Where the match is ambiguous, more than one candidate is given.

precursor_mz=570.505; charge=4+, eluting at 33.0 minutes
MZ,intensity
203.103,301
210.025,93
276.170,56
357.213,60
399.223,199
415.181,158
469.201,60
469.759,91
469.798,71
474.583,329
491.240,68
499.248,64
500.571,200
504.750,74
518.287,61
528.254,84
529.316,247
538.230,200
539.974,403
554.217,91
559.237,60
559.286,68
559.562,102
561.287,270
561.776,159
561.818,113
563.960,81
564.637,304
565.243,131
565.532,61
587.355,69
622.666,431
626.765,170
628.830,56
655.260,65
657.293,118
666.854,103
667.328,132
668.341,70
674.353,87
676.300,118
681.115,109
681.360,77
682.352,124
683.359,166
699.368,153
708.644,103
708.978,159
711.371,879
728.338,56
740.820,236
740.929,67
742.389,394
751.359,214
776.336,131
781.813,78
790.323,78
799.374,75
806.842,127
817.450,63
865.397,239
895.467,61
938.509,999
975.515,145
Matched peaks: 528.254 y4, 538.230 y14+++, 626.765 b10++, 657.293 y5, 667.328 b5, 676.300 b11++, 708.644 b18+++, 708.978 b18+++ M+1, 728.338 y6, 740.820 b12++, 776.336 b13++, 799.374 y7, 806.842 y14++
Peptide call: REFPHPDEEDVEAAESREH
How sure: 90%
Formula: C95H139N29O37; Explained intensity: 16%; Protein match: DnaJ homolog subfamily C member 2 (CHLRE_01g003376v5, Q6JX09); Location: 256-274; Protein's organism: Chlamydomonas reinhardtii; Observed mass: 2277.991 Da; Termini: one end was not made by the enzyme; Stretches of unproven order: R1-H5, P6-D10, S16-E18

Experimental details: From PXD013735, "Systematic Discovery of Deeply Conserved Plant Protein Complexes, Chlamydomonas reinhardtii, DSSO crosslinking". Species: Chlamydomonas reinhardtii. Proteolysis: chymotrypsin. These are CID spectra acquired on Orbitrap Fusion Lumos.